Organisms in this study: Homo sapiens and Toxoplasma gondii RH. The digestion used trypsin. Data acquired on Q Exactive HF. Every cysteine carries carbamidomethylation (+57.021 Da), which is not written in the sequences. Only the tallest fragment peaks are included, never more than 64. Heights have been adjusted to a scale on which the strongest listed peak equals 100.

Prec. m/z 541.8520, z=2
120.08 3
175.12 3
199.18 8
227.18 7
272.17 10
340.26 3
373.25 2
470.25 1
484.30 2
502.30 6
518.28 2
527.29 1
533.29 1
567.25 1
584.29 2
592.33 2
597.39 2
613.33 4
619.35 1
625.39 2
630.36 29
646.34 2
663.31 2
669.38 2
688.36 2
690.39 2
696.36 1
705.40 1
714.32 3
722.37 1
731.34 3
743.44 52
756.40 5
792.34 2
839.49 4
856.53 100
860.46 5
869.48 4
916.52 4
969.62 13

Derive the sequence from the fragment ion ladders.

Precursor at m/z 541.8520 and 2+, hence neutral mass 1081.689 Da.

The y ions, taken from the C-terminus, build up from water plus a proton (19.018):
y1 175.12: +156.10 = R
y3 373.25: +198.13 = a gap consistent with V + V
y4 502.30: +129.05 = E
y5 630.36: +128.06 = Q
y6 743.44: +113.08 = L/I
y7 856.53: +113.09 = L/I
y8 969.62: +113.09 = L/I
From the final y ion to the full peptide (MH+): 113.08 = L/I

b-ion series, N-terminus onward, starting at 1.007 (a proton):
b2 227.18: +226.17 = a gap consistent with L/I + L/I
b3 340.26: +113.08 = L/I

These singly charged ions give only part of the sequence: LLLLQE[198.13]R. Leu and Ile weigh the same, so both are written L.

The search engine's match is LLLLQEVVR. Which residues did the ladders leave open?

VV weighs 198.137, for the gap of 198.13.
Total: 1081.686 Da calculated, 1081.689 Da from the precursor.

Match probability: 99%
Annotated peaks:
y1: 175.12
a2: 199.18
b2: 227.18
b3: 340.26
y3: 373.25
y4: 502.30
y5-NH3: 613.33
y5: 630.36
y6: 743.44
y7: 856.53
y8: 969.62